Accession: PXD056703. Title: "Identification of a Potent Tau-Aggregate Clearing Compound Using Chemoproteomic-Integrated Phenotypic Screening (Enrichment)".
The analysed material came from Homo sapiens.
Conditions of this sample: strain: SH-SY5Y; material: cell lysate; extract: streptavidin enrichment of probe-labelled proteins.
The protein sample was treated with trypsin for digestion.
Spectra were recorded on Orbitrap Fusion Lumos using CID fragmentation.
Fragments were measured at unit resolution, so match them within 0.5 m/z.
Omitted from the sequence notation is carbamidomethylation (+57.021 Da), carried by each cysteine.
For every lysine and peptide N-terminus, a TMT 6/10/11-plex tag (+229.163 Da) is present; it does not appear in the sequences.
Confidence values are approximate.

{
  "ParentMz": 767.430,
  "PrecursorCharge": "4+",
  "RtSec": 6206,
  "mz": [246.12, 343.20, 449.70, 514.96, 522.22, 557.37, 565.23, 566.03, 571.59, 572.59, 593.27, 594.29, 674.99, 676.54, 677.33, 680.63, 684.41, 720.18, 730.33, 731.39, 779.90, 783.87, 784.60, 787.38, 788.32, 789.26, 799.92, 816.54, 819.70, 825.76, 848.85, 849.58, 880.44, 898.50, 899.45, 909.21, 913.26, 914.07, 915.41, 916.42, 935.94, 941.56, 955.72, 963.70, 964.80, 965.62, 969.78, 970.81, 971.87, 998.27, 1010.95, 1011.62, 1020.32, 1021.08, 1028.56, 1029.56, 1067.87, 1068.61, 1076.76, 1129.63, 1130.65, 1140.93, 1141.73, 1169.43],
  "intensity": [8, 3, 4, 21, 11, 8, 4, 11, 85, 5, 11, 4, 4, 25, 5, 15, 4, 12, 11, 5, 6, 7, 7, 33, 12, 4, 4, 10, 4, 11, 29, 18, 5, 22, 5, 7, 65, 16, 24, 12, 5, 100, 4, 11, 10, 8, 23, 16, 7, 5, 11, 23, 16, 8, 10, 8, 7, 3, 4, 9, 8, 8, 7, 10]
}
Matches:
- IAAGEKIPLSQEEITLQGHAFEAR	0.99
Modifications: only the fixed ones | Elemental formula: C131[13C]8H226N34[15N]2O41 | Theoretical neutral mass: 3065.6915 Da | Matched intensity: 67% | Bonds covered: 13 of 23 | From protein: Methylcrotonoyl-CoA carboxylase subunit alpha, mitochondrial (MCCC1, Q96RQ3) | Position in protein: 362-385
Matched peaks:
| m/z | ion |
|---|---|
| 246.12 | y2 |
| 522.22 | y4 |
| 593.27 | y5 |
| 730.33 | y6 |
| 787.38 | y7 |
| 915.41 | y8 |
| 1129.63 | y10 |
| 565.23 | y10++ |
| 963.70 | y17++ |
| 680.63 | y18+++ |
| 343.20 | b1 |
| 1141.73 | b7 |
| 571.59 | b7++ |
| 676.54 | b9++ |
| 720.18 | b10++ |
| 913.26 | b13++ |
| 969.78 | b14++ |
| 1076.76 | b16++ |
| 1140.93 | b17++ |
| 1169.43 | b18++ |
| 825.76 | b19+++ |
| 941.56 | b22+++ |
| 514.96 | b6++ or y9++ |
| 1010.95 | y18-H2O++ or b15-H2O++ |
| 1020.32 | b15++ or y18++ |
| 1028.56 | y9 or b6 |
| 594.29 | y5 isotope |
| 731.39 | y6 isotope |
| 788.32 | y7 isotope |
| 916.42 | y8 isotope |
| 1130.65 | y10 isotope |